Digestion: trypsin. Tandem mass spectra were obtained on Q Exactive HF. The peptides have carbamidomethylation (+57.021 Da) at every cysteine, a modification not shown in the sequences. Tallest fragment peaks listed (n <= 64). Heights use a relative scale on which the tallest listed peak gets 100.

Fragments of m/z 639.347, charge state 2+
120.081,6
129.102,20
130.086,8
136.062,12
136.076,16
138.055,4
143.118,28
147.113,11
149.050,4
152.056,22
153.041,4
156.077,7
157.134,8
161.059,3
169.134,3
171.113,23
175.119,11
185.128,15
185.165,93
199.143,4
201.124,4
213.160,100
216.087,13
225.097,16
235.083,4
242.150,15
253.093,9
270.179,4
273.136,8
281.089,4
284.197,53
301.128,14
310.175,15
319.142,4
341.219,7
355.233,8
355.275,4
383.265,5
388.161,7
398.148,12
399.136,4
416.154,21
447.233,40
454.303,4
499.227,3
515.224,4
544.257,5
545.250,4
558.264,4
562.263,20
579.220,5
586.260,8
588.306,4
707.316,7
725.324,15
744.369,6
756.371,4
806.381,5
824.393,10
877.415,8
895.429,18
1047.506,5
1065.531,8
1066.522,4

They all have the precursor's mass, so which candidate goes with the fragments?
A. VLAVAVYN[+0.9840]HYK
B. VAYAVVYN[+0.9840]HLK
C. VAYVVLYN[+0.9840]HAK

A, that is, VLAVAVYN[+0.9840]HYK. Counting the matched b and y ions gives 12 for A, 2 for B and 2 for C.

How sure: 99%
Interpreted peaks:
m/z 147.113: y1
m/z 310.175: y2
m/z 447.233: y3
m/z 562.263: y4
m/z 725.324: y5
m/z 824.393: y6
m/z 895.429: y7
m/z 1065.531: y9
m/z 213.160: b2
m/z 284.197: b3
m/z 383.265: b4
m/z 454.303: b5
m/z 129.102: y1-H2O
m/z 130.086: y1-NH3
m/z 185.165: a2
m/z 143.118: int AV-CO
m/z 157.134: int LA-CO
m/z 171.113: int AV
m/z 185.128: int LA
m/z 225.097: int N[+0.9840]H-CO
m/z 242.150: int AVA
m/z 253.093: int N[+0.9840]H
m/z 270.179: int VAV
m/z 273.136: int HY-CO
m/z 301.128: int HY
m/z 341.219: int AVAV
m/z 355.233: int LAVA
m/z 416.154: int YN[+0.9840]H
m/z 515.224: int VYN[+0.9840]H
m/z 579.220: int YN[+0.9840]HY
m/z 136.076: imm. Y